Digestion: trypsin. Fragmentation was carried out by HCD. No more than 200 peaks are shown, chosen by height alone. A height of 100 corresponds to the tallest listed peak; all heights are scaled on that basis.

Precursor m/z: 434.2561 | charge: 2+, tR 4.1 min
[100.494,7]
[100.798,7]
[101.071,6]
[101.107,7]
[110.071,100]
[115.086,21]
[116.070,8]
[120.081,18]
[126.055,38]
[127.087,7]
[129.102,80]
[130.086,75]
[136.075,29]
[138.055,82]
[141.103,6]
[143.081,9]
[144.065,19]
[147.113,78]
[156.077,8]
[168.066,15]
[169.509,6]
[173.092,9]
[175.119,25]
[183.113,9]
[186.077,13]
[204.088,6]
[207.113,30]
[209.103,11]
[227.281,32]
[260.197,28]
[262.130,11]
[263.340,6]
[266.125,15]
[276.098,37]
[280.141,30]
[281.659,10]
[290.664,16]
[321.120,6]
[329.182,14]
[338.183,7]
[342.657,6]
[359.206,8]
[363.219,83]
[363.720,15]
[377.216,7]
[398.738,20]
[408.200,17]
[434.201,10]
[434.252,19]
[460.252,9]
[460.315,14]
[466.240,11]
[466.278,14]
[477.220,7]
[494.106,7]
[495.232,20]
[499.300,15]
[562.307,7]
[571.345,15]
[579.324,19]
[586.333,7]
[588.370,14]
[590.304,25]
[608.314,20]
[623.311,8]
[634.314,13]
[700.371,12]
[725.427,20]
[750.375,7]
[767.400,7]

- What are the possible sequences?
  1. (carb)-VSGAHLIK [85%]
2. other [15%]

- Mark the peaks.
  147.113 -> y1, 260.197 -> y2, 725.427 -> y7, 363.219 -> y7^2, 143.081 -> b1, 495.232 -> b5, 608.314 -> b6, 129.102 -> y1-18, 130.086 -> y1-17, 477.220 -> b5-18, 590.304 -> b6-18, 115.086 -> a1, 434.252 -> parent^2, 266.125 -> int. GAH, 101.107 -> imm. K, 110.071 -> imm. H, 363.720 -> y7^2 13C